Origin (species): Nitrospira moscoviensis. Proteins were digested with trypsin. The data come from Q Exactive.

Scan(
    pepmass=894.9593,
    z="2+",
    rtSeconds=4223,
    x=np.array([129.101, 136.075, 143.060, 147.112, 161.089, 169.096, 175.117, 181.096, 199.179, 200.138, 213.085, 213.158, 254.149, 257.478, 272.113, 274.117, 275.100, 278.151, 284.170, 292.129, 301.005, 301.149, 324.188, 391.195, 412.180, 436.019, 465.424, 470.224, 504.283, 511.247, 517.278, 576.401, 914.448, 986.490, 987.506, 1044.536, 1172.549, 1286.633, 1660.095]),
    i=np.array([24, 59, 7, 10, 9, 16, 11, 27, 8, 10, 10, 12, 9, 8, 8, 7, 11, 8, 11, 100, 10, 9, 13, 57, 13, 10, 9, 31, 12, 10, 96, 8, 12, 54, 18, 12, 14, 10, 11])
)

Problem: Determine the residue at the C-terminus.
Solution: Lysine, i.e. K.

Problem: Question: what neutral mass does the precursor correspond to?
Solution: With 1.00728 as the proton mass, (m/z − 1.00728) × 2 = 1787.904 Da.

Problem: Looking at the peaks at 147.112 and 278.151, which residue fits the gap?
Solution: Here the gap is 131.039, a match for methionine (M) with its residue mass of 131.040.

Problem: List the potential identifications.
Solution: {"YQVLLGEPGVTDPAAMK": "99%"}

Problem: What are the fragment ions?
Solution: 129.10 = y1-H2O, 136.08 = imm. Y, 147.11 = y1, 169.10 = int PA, 213.09 = int DP, 213.16 = int VL, 254.15 = int PGV, 274.12 = b2-H2O, 275.10 = b2-NH3, 278.15 = y2, 292.13 = b2, 391.20 = b3, 470.22 = int PGVTD, 504.28 = b4, 517.28 = y5, 986.49 = y10, 1172.55 = y12

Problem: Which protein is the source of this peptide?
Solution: DUF6754 domain-containing protein (NITMOv2_3300, A0A0K2GFG0), residues 62 to 78.

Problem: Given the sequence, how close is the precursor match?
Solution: Using the theoretical m/z of 894.9637, one obtains an error of -4.9 ppm.